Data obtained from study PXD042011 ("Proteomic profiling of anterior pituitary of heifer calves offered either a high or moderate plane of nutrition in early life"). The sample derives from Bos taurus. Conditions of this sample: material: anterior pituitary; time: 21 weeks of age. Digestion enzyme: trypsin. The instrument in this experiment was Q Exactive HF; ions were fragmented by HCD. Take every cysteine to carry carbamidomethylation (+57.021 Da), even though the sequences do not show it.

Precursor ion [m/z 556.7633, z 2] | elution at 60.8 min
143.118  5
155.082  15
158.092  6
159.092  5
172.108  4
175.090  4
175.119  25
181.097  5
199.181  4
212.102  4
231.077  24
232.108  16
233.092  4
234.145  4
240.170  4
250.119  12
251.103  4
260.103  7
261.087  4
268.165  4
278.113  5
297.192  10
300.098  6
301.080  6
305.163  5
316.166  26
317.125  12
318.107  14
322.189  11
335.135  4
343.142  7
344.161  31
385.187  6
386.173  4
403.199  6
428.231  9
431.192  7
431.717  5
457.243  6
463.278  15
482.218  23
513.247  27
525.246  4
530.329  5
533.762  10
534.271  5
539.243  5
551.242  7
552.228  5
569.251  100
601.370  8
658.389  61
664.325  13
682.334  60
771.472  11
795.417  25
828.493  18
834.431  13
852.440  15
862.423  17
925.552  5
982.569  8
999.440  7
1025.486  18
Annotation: 158.092 y(1)-NH3, 175.119 y(1), 233.092 a(2), 261.087 b(2), 300.098 b(3)-H2O, 301.080 b(3)-NH3, 305.163 y(2)-NH3, 318.107 b(3), 322.189 y(2), 403.199 a(4), 431.192 b(4), 482.218 y(3), 551.242 y(4)-H2O, 552.228 y(4)-NH3, 569.251 y(4), 664.325 y(5)-H2O, 682.334 y(5), 795.417 y(6), 834.431 y(7)-H2O, 852.440 y(7)
Proposed peptide: N(-nh3)YGLLSCFR
How sure: 75%
Precursor neutral mass: 1111.512 Da